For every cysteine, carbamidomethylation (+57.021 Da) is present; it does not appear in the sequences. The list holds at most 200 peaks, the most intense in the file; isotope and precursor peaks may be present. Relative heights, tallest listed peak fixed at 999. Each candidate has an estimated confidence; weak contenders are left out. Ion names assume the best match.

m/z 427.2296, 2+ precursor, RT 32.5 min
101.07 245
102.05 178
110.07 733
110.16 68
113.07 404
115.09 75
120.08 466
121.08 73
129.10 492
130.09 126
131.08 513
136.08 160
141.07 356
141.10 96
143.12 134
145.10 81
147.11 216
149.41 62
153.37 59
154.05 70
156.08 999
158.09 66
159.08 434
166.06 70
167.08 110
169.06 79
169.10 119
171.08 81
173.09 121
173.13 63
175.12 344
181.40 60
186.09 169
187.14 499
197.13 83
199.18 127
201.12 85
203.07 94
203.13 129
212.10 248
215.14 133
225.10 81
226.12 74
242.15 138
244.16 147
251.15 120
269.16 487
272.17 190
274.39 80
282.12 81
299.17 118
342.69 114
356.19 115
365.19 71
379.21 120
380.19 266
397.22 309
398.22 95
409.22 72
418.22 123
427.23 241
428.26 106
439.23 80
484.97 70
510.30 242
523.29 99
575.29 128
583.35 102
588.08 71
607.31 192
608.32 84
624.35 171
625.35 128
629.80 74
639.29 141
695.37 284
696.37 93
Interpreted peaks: 156.08 [y1 +H], 269.16 [y2 +L], 397.22 [y3 +Q], 510.30 [y4 +I], 624.35 [y5 +N], 159.08 [b2 +GT], 251.15 [y2-H2O], 379.21 [y3-H2O], 380.19 [y3-NH3], 607.31 [y5-NH3], 141.07 [b2-H2O], 212.10 [b3-H2O], 439.23 [b5-H2O], 131.08 [a2], 418.22 [parent-H2O++], 427.23 [parent++], 145.10 [int. TA-CO], 158.09 [int. AN-CO], 173.09 [int. TA], 186.09 [int. AN], 242.15 [int. IQ], 299.17 [int. ANI], 356.19 [int. NIQ], 101.07 [immonium Q], 110.07 [immonium H], 608.32 [y5-NH3 isotope], 625.35 [y5 isotope]
Assignment: GTANIQLH
Assignment confidence: confident
PTMs: none
Bond coverage: 6 of 7
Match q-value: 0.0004
From protein: Basigin (BSG, P35613)
Residues: 211-218
Neutral mass: 852.445 Da
Specificity: one end was not made by the enzyme

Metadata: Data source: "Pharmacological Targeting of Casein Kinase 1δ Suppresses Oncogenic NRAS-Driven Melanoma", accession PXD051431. organism=Homo sapiens. The sample: material: cells; treatment: bait: FLAG-S-USP46; extract: tandem affinity purification (anti-FLAG then S-protein). The digestion used trypsin. The fragmentation method was HCD, and the measurements were made on Q Exactive.